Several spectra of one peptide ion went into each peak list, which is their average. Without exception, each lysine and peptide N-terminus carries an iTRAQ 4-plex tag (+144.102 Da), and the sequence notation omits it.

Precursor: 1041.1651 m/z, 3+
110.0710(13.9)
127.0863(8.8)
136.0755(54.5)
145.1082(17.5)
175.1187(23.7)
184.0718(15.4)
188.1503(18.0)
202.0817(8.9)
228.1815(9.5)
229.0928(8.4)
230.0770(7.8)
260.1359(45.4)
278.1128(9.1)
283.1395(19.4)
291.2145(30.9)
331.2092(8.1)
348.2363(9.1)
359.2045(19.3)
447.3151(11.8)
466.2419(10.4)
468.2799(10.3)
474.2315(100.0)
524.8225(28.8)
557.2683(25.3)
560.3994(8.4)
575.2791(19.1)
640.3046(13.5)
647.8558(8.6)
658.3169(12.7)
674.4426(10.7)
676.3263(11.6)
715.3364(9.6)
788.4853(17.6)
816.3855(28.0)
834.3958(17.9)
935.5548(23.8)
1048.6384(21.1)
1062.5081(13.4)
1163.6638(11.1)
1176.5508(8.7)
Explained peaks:
m/z 175.1187: y1
m/z 447.3151: y2
m/z 560.3994: y3
m/z 674.4426: y4
m/z 788.4853: y5
m/z 935.5548: y6
m/z 468.2799: y6++
m/z 1048.6384: y7
m/z 524.8225: y7++
m/z 1163.6638: y8
m/z 647.8558: y9++
m/z 260.1359: b1
m/z 359.2045: b2
m/z 474.2315: b3
m/z 575.2791: b4
m/z 676.3263: b5
m/z 834.3958: b7
m/z 1062.5081: b9
m/z 1176.5508: b10
m/z 557.2683: b4-H2O
m/z 658.3169: b5-H2O
m/z 715.3364: b6-H2O
m/z 816.3855: b7-H2O
m/z 331.2092: a2
m/z 202.0817: internal DN-CO
m/z 229.0928: internal NN
m/z 230.0770: internal DN
m/z 278.1128: internal NY
m/z 136.0755: imm(Y)
m/z 145.1082: cleaved tag
Top candidate: DVDTTGTLDNYGMGNEMDIFNNLKR (99%)
Calculated monoisotopic mass: 3120.4736 Da; Intensity explained: 80%; Bond coverage: 17 of 24; Protein: Serine-repeat antigen protein 5 (SERA5, Q9TY95); Position in protein: 450-474; Species: Plasmodium falciparum; Residues whose order the peaks leave open: G6-T7, L8-D9, Y11-E16

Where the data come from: The sample under study is from Plasmodium falciparum. The technique used to fragment the peptides was HCD.